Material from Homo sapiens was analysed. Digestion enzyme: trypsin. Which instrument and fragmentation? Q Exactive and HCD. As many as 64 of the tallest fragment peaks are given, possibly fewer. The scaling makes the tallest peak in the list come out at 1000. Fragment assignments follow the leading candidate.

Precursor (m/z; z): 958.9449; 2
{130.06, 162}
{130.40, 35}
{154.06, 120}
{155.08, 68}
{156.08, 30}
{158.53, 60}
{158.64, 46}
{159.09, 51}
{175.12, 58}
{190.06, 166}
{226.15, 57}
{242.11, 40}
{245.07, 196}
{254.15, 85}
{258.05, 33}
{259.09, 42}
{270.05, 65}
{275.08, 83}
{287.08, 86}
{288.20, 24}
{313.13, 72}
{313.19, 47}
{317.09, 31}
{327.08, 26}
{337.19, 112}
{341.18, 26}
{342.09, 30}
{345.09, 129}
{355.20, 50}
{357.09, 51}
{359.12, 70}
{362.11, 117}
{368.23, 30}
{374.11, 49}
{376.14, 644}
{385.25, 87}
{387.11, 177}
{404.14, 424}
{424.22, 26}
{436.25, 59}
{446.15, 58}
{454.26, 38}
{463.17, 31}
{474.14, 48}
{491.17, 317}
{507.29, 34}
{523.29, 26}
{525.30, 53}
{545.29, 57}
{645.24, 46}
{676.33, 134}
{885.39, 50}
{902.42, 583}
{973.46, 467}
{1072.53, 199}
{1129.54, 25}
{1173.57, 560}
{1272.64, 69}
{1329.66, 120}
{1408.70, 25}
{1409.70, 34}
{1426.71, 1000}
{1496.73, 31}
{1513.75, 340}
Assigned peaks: y1 +R at 175.12 | y2 +I at 288.20 | y3 +P at 385.25 | y4 +C[+57.0215] at 545.29 | y5 +M at 676.33 | y7 +PE at 902.42 | y8 +A at 973.46 | y9 +V at 1072.53 | y10 +T at 1173.57 | y11 +V at 1272.64 | y12 +G at 1329.66 | y13 +P at 1426.71 | y14 +S at 1513.75 | b2 +[+57.0215]-C[+57.0215]W at 404.14 | b3 +S at 491.17 | b5 +PG at 645.24 | y3-NH3 at 368.23 | y7-NH3 at 885.39 | y13-H2O at 1408.70 | y13-NH3 at 1409.70 | y14-NH3 at 1496.73 | a1 at 190.06 | a2 at 376.14 | a3 at 463.17 | int PG at 155.08 | int SPG at 242.11 | int PGV at 254.15 | int SPGV at 341.18 | int PGVT at 355.20 | int PGVTV at 454.26 | int PGVTVA at 525.30 | Imm-W at 159.09
Best match: [+57.0215]-C[+57.0215]WSPGVTVAPEMC[+57.0215]PIR (prob. 70%)
Measured neutral mass: 1915.875 Da